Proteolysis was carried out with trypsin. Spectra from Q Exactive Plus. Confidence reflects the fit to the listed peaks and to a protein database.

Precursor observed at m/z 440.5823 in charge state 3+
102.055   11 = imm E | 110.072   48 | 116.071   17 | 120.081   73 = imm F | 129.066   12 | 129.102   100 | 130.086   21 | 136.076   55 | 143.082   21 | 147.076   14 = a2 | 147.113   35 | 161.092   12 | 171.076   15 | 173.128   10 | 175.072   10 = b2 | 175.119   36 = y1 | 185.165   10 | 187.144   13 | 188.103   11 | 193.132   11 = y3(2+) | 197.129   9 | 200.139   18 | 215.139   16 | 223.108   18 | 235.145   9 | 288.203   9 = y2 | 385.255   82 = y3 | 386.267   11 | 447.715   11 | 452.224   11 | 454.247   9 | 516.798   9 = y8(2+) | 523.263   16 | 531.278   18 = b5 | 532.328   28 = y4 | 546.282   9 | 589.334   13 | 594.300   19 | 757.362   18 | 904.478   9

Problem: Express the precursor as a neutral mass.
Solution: With 1.00728 as the proton mass, (m/z − 1.00728) × 3 = 1318.725 Da.

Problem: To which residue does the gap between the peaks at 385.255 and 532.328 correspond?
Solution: gap=147.073; residue=phenylalanine (F); residue mass=147.068

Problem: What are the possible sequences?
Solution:
1. SSLKDEKFPLR - 99%
Further peaks fit a co-eluting peptide: NTPLHYAAGYGR [z=3] - y4 452.224, y5 523.263, y6 594.300, y7 757.362